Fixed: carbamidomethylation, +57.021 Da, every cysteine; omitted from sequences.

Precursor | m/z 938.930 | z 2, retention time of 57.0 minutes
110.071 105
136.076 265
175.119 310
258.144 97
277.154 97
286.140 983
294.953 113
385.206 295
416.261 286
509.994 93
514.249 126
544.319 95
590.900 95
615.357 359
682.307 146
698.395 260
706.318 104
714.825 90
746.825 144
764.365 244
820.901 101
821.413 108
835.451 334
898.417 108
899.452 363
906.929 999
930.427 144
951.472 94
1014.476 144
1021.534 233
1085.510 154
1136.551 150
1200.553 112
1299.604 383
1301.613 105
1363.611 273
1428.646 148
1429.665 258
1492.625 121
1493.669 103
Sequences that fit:
1) GDLVEYDADHM[+15.9949]AQLQR | 99%
PTMs: oxidation on M11
Chemical formula: C78H121N23O29S
Intensity explained: 77%
Source protein: Exocyst complex component 8 (EXOC8, Q8IYI6)
Observed mass: 1875.845 Da
Matched peaks:
m/z 906.93: parent-CH4SO 2+
m/z 286.14: b3
m/z 1299.60: y11-CH4SO
m/z 899.45: y7
m/z 615.36: y5
m/z 835.45: y7-CH4SO
m/z 175.12: y1
m/z 385.21: b4
m/z 416.26: y3
m/z 1363.61: y11
m/z 136.08: Imm-Y
m/z 698.40: y6-CH4SO
m/z 1085.51: y9
m/z 1428.65: y12-CH4SO
m/z 682.31: y11 2+
m/z 746.83: y12 2+
m/z 930.43: parent-NH3 2+
m/z 1014.48: y8
m/z 514.25: b5
m/z 1492.63: y12
m/z 1200.55: y10
m/z 110.07: Imm-H
m/z 258.14: a3
m/z 544.32: y4
m/z 714.83: y12-CH4SO 2+

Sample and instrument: Origin (species): Homo sapiens. Fragmentation was carried out by HCD.